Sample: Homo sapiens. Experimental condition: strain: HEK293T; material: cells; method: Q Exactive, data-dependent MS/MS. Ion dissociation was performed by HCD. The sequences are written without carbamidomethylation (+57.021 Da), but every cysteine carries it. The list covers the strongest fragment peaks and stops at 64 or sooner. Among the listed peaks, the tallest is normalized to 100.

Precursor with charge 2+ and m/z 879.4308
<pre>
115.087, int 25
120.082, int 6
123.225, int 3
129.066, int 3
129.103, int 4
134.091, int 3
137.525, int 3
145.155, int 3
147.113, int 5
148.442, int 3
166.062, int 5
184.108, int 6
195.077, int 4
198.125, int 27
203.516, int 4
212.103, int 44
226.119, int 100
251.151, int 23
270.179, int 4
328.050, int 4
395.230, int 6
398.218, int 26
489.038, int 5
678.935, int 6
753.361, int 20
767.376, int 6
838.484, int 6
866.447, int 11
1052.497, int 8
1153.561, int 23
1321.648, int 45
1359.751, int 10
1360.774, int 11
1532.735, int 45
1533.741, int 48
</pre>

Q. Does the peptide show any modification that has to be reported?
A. None to report.

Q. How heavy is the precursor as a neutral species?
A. First m/z − 1.00728, then × 2: 1756.847 Da.

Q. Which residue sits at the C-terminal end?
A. Lysine, symbol K.

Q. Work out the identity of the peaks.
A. 147.11 y_1 +K, 395.23 y_3 +FT, 753.36 y_6 +WGD, 866.45 y_7 +I, 1052.50 y_9 +AD, 1153.56 y_10 +T, 1321.65 y_12 +PA, 1532.74 y_14 +PN, 226.12 b_2 +PQ, 129.10 y_1-H2O, 198.13 a_2, 184.11 internal-PN-CO, 212.10 internal-PN, 120.08 imm(F), 1533.74 y_14 13C

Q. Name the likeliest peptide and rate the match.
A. PQPNPATADIWGDFTK - firm, 99%

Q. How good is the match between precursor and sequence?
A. Computed m/z 879.4283, giving +2.8 ppm error.

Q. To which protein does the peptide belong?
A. Adaptin ear-binding coat-associated protein 2 (NECAP2, Q9NVZ3), residues 230 to 245.

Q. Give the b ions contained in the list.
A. b2.